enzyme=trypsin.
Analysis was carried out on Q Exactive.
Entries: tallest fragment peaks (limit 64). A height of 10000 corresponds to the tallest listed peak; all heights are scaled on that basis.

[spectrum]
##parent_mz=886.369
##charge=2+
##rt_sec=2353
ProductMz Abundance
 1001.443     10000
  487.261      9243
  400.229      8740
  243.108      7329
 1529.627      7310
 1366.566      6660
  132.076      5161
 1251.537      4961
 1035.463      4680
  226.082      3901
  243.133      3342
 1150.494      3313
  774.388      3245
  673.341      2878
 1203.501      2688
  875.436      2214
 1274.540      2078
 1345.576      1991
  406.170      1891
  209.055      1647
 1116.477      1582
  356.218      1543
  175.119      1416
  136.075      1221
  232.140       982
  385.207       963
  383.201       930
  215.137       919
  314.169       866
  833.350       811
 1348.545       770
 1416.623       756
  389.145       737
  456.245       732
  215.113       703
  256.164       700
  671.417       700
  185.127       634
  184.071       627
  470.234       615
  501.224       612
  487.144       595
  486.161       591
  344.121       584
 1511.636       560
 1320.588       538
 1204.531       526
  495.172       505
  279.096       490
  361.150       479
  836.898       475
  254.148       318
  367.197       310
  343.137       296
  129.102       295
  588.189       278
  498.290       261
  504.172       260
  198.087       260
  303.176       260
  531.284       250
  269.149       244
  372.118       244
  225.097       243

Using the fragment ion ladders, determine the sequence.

Precursor: m/z 886.369; charge: 2+; neutral mass: 1770.723 Da.

y ladder from the C-terminus, baseline water + proton = 19.018:
y1 175.119: +156.101 = R
y2 232.140: +57.021 = G
y3 303.176: +71.036 = A
y4 400.229: +97.053 = P
y5 487.261: +87.032 = S
y6 673.341: +186.080 = W
y7 774.388: +101.047 = T
y8 875.436: +101.048 = T
y9 1035.463: +160.027 = C(+57.02)
y10 1150.494: +115.031 = D
y11 1251.537: +101.043 = T
y12 1366.566: +115.029 = D
y13 1529.627: +163.061 = Y
From the last y ion to the intact peptide (MH+): 242.10 = perhaps N + Q (order unknown)

b series read N-terminus first; origin at a proton (1.007):
b2 243.108: +242.101 = perhaps N + Q (order unknown)
b3 406.170: +163.062 = Y

These singly charged ions give only part of the sequence: [gap 242.101]YDTDC[Carbamidomethyl]TTWSPAGR.

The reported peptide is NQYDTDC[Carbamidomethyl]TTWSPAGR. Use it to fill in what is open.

242.101: NQ, 242.102 by calculation
Its calculated mass is 1770.727 Da, and the precursor gives 1770.723.

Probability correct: 0.99
Identified fragments: 136.075 = Imm-Y, 175.119 = y1, 215.113 = a2, 225.097 = b2-H2O, 226.082 = b2-NH3, 232.140 = y2, 243.108 = b2, 279.096 = int YD, 303.176 = y3, 383.201 = y4-NH3, 389.145 = b3-NH3, 400.229 = y4, 406.170 = b3, 470.234 = y5-NH3, 487.261 = y5, 495.172 = int YDTD, 504.172 = b4-NH3, 673.341 = y6, 774.388 = y7, 875.436 = y8, 1035.463 = y9, 1150.494 = y10, 1251.537 = y11, 1348.545 = y12-H2O, 1366.566 = y12, 1529.627 = y13